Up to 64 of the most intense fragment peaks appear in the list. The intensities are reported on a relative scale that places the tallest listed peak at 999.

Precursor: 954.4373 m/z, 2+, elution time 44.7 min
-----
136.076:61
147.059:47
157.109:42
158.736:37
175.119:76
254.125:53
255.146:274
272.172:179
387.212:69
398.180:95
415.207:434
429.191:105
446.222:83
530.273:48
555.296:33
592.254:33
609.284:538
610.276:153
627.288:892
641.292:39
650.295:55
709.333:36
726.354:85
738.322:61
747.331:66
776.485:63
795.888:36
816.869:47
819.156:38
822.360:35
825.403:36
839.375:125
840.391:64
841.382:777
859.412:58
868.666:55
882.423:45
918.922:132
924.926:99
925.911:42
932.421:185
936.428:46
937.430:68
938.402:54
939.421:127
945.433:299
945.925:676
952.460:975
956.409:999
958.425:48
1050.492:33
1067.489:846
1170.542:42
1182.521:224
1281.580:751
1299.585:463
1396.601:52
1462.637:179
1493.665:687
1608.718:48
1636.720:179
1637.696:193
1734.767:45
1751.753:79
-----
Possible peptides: {"SGNRPDVDDITEYC(pam)PR": 0.90}
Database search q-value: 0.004 | From protein: Receptor-interacting serine/threonine-protein kinase 1 (RIPK1, Q13546) | Position in protein: 243-258 | Precursor neutral mass: 1906.860 Da
Labelled peaks:
m/z 136.076: imm. Y
m/z 157.109: y1-H2O
m/z 175.119: y1
m/z 255.146: y2-NH3
m/z 272.172: y2
m/z 387.212: a4
m/z 398.180: b4-NH3
m/z 415.207: b4
m/z 429.191: y3-NH3
m/z 446.222: y3
m/z 592.254: y4-NH3
m/z 609.284: y4
m/z 627.288: b6
m/z 641.292: y10++
m/z 650.295: b12++
m/z 709.333: b7-NH3
m/z 726.354: b7
m/z 738.322: y5
m/z 747.331: y12++
m/z 816.869: y13-NH3++
m/z 839.375: y6
m/z 841.382: b8
m/z 938.402: b9-H2O
m/z 945.433: precursor-H2O++
m/z 945.925: precursor-NH3++
m/z 952.460: y7
m/z 956.409: b9
m/z 1067.489: y8
m/z 1170.542: b11
m/z 1182.521: y9
m/z 1281.580: y10
m/z 1299.585: b12
m/z 1396.601: y11
m/z 1462.637: b13
m/z 1493.665: y12

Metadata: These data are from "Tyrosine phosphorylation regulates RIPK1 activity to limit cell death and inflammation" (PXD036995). Sample source (organism): Homo sapiens. The sample: strain: HEK293T; material: cells; genotype: overexpression of Flag-tagged human RIPK1; treatment: anti-Flag pull-down of Flag-RIPK1; extract: anti-Flag immunoprecipitate, in-gel tryptic digest. The proteins had been digested by trypsin. The peptide ions were fragmented by HCD; the mass spectrometer was Orbitrap Fusion.